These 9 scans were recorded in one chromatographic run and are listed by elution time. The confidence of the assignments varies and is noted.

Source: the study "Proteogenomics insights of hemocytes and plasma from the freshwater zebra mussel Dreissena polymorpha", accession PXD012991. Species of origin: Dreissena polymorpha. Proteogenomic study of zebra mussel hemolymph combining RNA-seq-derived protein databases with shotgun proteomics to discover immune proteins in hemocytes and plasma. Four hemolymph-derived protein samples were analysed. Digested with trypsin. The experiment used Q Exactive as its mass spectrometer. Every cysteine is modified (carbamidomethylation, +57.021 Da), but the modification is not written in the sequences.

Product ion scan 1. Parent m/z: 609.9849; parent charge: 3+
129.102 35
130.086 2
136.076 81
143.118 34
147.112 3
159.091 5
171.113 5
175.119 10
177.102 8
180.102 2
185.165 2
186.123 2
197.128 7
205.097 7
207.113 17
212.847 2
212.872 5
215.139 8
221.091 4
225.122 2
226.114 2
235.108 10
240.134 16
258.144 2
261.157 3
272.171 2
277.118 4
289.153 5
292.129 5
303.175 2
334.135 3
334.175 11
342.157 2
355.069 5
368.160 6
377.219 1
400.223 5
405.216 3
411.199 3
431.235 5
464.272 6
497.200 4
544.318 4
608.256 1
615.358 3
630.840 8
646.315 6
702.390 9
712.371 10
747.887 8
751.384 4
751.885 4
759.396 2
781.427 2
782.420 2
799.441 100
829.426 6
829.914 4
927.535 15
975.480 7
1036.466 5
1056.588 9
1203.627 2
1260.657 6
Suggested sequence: unassigned

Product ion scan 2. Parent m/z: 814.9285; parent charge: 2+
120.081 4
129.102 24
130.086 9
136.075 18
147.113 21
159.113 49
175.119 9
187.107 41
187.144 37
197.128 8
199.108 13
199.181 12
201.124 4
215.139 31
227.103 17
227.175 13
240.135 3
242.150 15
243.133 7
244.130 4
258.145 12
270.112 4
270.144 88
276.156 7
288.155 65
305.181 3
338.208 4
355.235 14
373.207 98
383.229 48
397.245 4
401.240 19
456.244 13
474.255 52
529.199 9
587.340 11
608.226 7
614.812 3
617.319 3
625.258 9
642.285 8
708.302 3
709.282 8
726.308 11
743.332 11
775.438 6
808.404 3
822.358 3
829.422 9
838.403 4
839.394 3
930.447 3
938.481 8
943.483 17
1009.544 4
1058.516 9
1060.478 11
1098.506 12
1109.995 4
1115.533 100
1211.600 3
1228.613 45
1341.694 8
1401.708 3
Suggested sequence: SVTLLGDNNQITPEK
ID confidence: leaning
Fragment ions:
  147.113 y1
  276.156 y2
  373.207 y3
  474.255 y4
  587.340 y5
  943.483 y8
  1058.516 y9
  1115.533 y10
  1228.613 y11
  614.812 y11^2+
  1341.694 y12
  187.107 b2
  288.155 b3
  401.240 b4
  129.102 y1-18
  130.086 y1-17
  258.145 y2-18
  456.244 y4-18
  1098.506 y10-17
  1211.600 y11-17
  270.144 b3-18
  383.229 b4-18
  159.113 a2
  187.144 TL-28 internal
  197.128 TL-18 internal
  199.108 TP internal
  199.181 LL-28 internal
  201.124 VT internal
  215.139 TL internal
  227.103 PE internal
  227.175 LL internal
  242.150 QI internal

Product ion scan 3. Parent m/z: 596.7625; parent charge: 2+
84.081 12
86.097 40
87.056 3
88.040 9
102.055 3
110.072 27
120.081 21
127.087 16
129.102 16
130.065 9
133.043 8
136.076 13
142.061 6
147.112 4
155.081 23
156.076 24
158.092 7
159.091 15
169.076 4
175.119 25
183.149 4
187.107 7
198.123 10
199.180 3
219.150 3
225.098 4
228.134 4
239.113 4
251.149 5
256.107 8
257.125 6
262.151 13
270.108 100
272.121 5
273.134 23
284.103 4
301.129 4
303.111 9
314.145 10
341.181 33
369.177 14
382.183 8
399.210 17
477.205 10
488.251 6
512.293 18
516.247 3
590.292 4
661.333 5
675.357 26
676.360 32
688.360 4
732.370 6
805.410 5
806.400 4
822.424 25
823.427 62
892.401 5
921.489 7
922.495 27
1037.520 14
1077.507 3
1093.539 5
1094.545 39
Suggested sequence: NWCAALYGTH
ID confidence: confident
Fragment ions:
  156.076 y1
  257.125 y2
  314.145 y3
  477.205 y4
  590.292 y5
  661.333 y6
  732.370 y7
  892.401 y8
  301.129 b2
  239.113 y2-18
  284.103 b2-17
  87.056 a1
  273.134 a2
  303.111 CAA internal
  86.097 immonium L/I
  110.072 immonium H
  133.043 immonium C(cam)
  136.076 immonium Y
  159.091 immonium W

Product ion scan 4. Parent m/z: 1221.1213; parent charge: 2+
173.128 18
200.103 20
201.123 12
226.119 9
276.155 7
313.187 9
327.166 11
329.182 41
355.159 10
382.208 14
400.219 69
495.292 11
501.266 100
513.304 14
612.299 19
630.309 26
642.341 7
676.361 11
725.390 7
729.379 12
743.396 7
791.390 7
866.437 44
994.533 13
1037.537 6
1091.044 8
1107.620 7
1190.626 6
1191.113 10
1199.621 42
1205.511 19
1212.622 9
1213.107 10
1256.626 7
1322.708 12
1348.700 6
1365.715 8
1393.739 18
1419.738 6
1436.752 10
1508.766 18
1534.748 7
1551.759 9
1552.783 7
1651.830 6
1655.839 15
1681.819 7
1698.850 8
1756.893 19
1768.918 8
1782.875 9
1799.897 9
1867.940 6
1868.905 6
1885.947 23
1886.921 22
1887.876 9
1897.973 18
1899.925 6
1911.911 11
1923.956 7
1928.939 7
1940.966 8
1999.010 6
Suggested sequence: no confident match

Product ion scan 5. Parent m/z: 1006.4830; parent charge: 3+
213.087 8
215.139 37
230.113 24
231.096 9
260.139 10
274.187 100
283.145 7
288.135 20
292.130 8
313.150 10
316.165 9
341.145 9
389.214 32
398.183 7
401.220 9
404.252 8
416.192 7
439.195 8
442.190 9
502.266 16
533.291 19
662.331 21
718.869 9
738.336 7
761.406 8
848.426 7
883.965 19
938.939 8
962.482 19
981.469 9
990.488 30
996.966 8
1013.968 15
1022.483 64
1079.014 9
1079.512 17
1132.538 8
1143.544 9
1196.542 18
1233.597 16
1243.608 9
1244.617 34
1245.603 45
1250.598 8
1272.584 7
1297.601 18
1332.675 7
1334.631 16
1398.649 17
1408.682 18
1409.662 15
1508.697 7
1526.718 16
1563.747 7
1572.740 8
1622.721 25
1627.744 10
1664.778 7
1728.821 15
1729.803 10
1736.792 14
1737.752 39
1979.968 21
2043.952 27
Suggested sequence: TIWTQTEIPAFTTQTTSM[Oxidation]NSVEEKEK isolated at M+1
ID confidence: tentative
Alternative assignments: TIWTQ[Deamidated]TEIPAFTTQTTSM[Oxidation]NSVEEKEK, tentative
Fragment ions (best match):
  404.252 y3
  533.291 y4
  662.331 y5
  761.406 y6
  848.426 y7
  962.482 y8
  1196.542 y10
  1297.601 y11
  1398.649 y12
  1526.718 y13
  1627.744 y14
  1728.821 y15
  2043.952 y18
  1022.483 y18^2+
  1079.014 y19^2+
  1143.544 y20^2+
  215.139 b2
  401.220 b3
  502.266 b4
  1233.597 y11-64
  1508.697 y13-18
  1563.747 y14-64
  1979.968 y18-64
  990.488 y18-64^2+
  1013.968 y18-17^2+
  316.165 PAF internal
  398.183 WTQ-18 internal
  416.192 WTQ internal
  1079.512 y19^2+ isotope

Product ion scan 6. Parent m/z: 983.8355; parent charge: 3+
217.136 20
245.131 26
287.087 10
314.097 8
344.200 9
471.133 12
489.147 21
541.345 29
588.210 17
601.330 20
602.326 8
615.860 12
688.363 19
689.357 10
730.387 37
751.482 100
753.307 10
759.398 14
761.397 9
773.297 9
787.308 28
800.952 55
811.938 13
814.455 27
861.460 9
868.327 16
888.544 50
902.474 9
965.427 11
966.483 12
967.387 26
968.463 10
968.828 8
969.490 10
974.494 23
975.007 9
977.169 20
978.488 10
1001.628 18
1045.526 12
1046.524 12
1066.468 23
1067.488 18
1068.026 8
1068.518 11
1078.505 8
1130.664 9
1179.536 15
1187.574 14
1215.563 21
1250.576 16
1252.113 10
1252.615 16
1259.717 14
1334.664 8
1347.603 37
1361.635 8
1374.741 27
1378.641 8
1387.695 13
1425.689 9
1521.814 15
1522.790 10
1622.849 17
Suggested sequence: VTNLSEDTRESDLQELFRPFGPIQR isolated at M+2
ID confidence: tentative
Fragment ions:
  814.455 y7
  615.860 y10^2+
  800.952 y13^2+
  1347.603 b12
  1252.113 y21-17^2+
  1215.563 b11-17
  977.169 precursor-18^3+
  1252.615 y21-17^2+ isotope

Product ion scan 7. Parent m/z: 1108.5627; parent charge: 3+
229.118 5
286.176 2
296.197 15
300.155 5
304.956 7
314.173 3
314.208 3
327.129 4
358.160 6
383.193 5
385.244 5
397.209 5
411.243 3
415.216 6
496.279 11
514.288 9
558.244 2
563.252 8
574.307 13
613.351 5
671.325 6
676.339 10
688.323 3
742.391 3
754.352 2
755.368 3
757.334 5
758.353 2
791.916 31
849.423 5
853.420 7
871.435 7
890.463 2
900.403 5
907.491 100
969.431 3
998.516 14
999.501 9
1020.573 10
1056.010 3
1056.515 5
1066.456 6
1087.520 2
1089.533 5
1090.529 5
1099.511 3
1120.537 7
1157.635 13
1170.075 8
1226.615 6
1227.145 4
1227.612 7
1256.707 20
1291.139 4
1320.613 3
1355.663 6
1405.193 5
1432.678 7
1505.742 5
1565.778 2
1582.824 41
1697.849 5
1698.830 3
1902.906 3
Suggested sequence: VTIAEVEEIVEDGQIDPNDVHIPHVYVHR isolated at M+1
ID confidence: confident
Fragment ions:
  411.243 y3
  574.307 y4
  907.491 y7
  1020.573 y8
  1157.635 y9
  1256.707 y10
  1582.824 y13
  791.916 y13^2+
  1697.849 y14
  849.423 y14^2+
  998.516 y17^2+
  1056.010 y18^2+
  1120.537 y19^2+
  1170.075 y20^2+
  1226.615 y21^2+
  1291.139 y22^2+
  1355.663 y23^2+
  1405.193 y24^2+
  314.208 b3
  385.244 b4
  514.288 b5
  613.351 b6
  742.391 b7
  871.435 b8
  397.209 y6-17^2+
  890.463 y7-17
  1565.778 y13-17
  296.197 b3-18
  496.279 b5-18
  853.420 b8-18
  229.118 EV internal
  286.176 TIA internal
  300.155 AEV internal
  314.173 IAE internal
  327.129 DPN internal
  358.160 EVE internal
  415.216 TIAE internal
  563.252 PNDVH internal
  676.339 PNDVHI internal
  1056.515 y18^2+ isotope

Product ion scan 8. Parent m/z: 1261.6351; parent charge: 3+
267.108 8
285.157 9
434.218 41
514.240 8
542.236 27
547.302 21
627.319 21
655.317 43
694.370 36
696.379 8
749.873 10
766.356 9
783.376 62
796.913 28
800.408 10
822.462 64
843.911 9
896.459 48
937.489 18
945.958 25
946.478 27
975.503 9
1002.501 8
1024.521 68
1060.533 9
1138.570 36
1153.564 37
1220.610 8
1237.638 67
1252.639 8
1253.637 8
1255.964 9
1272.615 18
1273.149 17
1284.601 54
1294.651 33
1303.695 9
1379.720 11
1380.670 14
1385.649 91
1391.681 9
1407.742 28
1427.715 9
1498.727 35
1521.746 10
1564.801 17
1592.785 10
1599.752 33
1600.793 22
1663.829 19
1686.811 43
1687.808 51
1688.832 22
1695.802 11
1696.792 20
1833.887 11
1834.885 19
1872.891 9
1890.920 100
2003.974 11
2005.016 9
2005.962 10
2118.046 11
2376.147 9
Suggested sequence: FQEHLQLQNVGINAANIGFSTLTMESDKFICVR isolated at M+2
ID confidence: confident
Fragment ions:
  434.218 y3
  547.302 y4
  694.370 y5
  822.462 y6
  937.489 y7
  1153.564 y9
  1284.601 y10
  1385.649 y11
  1498.727 y12
  749.873 y12^2+
  800.408 y13^2+
  1686.811 y14
  843.911 y14^2+
  1833.887 y15
  1890.920 y16
  945.958 y16^2+
  2003.974 y17
  1002.501 y17^2+
  2118.046 y18
  1272.615 y23^2+
  1688.832 y30^2+
  542.236 b4
  655.317 b5
  783.376 b6
  896.459 b7
  1024.521 b8
  1138.570 b9
  1237.638 b10
  1294.651 b11
  1407.742 b12
  796.913 b14^2+
  1663.829 b15
  1872.891 y16-18
  766.356 b6-17
  1220.610 b10-17
  514.240 a4
  627.319 a5
  267.108 EH internal
  285.157 GIN internal
  1687.808 y14 isotope
  1834.885 y15 isotope

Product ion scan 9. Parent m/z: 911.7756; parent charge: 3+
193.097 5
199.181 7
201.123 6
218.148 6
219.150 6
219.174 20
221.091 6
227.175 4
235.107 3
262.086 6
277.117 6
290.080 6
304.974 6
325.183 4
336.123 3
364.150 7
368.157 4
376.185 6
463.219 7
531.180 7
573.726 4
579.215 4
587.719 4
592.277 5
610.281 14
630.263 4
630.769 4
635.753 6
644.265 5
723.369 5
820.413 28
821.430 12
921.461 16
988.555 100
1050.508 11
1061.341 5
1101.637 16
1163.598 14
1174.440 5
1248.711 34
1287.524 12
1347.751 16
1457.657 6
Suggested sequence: CETSGNFENLLVALLETPINYDAK with a sodium ion in place of a proton (+21.982 Da) (unlocalised)
ID confidence: fairly confident
Fragment ions:
  218.148 y2
  610.281 y5
  723.369 y6
  820.413 y7
  921.461 y8
  1050.508 y9
  1163.598 y10
  290.080 b2
  1061.341 b9
  1174.440 b10
  1287.524 b11
  1457.657 b13
  201.123 y2-17
  592.277 y5-18
  262.086 a2
  325.183 PIN internal